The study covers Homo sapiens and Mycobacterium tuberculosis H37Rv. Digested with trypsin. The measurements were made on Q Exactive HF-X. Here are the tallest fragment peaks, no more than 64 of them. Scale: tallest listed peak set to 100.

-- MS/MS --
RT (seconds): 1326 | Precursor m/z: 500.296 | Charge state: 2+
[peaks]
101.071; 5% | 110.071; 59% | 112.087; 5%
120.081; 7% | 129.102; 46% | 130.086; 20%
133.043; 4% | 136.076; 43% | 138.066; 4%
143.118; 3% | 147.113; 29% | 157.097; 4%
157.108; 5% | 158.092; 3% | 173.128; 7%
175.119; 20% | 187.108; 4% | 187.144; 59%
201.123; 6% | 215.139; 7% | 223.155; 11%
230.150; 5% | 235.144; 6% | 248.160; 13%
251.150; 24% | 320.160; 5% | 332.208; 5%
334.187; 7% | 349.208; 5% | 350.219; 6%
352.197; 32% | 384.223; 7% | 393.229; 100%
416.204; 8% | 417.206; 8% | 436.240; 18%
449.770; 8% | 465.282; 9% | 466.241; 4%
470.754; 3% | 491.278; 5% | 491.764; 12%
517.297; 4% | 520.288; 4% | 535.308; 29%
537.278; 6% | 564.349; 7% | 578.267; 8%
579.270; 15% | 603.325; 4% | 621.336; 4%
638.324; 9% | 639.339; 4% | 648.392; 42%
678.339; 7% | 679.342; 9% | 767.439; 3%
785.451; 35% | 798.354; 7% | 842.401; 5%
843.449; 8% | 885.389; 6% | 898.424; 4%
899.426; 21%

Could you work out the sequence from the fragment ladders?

With a charge of 2+, the precursor at m/z 500.296 amounts to 998.577 Da as a neutral molecule.

y series, read from the C-terminus, beginning at water plus a proton (19.018):
y1 147.113: +128.095 = K
y2 248.160: +101.047 = T
y3 349.208: +101.048 = T
y4 436.240: +87.032 = S
y5 535.308: +99.068 = V
y6 648.392: +113.084 = L/I
y7 785.451: +137.059 = H
End of the y ladder to MH+: 214.13 = a gap, perhaps L/I + T

b-ion ladder, read starting at the N-terminus, from a single proton (1.007):
b2 215.139: +214.132 = a gap, perhaps L/I + T
b3 352.197: +137.058 = H
b4 465.282: +113.085 = L/I
b5 564.349: +99.067 = V

What the steps support is <gap 214.132>HLVSTTK; they leave the rest open. Mass does not tell L from I, so L stands for either.

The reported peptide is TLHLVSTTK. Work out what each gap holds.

214.132 Da is TL, whose residues add up to 214.132.
Whole peptide: calculated 998.576 Da, measured 998.577.

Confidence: 99%
Annotated peaks: 110.071 imm. H, 129.102 y1-H2O, 130.086 y1-NH3, 147.113 y1, 187.108 int. VS, 187.144 a2, 215.139 b2, 223.155 int. LH-CO, 230.150 y2-H2O, 248.160 y2, 251.150 int. LH, 334.187 b3-H2O, 349.208 y3, 350.219 int. HLV, 352.197 b3, 384.223 y7-H2O++, 393.229 y7++, 436.240 y4, 449.770 y8++, 465.282 b4, 517.297 y5-H2O, 535.308 y5, 564.349 b5, 648.392 y6, 767.439 y7-H2O, 785.451 y7